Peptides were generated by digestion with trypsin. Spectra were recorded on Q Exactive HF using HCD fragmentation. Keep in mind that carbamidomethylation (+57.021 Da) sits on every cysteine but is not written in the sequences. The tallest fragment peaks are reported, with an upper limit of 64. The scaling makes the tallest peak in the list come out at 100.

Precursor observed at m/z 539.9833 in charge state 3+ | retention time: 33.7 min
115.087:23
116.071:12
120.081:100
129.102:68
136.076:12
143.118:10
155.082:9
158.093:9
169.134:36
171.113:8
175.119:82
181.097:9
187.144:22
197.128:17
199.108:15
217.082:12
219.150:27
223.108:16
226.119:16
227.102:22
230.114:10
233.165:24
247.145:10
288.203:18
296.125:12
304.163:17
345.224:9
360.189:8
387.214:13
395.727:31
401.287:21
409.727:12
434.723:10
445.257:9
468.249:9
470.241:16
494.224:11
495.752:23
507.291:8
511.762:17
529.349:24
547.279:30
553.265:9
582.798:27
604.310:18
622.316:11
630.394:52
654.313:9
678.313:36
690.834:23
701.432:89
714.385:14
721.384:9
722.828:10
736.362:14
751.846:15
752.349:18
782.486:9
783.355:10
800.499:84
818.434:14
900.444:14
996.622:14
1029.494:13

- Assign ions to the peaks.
  175.119 -> y(1) +R, 288.203 -> y(2) +I, 401.287 -> y(3) +I, 529.349 -> y(4) +Q, 630.394 -> y(5) +T, 701.432 -> y(6) +A, 800.499 -> y(7) +V, 996.622 -> y(9) +PV, 507.291 -> b(4), 622.316 -> b(5) +D, 360.189 -> b(6)++ +P, 818.434 -> b(7) +V, 409.727 -> b(7)++, 158.093 -> y(1)-NH3, 782.486 -> y(7)-H2O, 199.108 -> b(2)-NH3, 181.097 -> b(3)-H2O++, 604.310 -> b(5)-H2O, 494.224 -> internal SYKD, 136.076 -> immonium Y

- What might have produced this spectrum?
  KSYKDPVVATQIIR (99%)

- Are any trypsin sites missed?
  Yes: after K1 and K4 (2 in all).

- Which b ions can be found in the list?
  b4, b5, b6 and b7.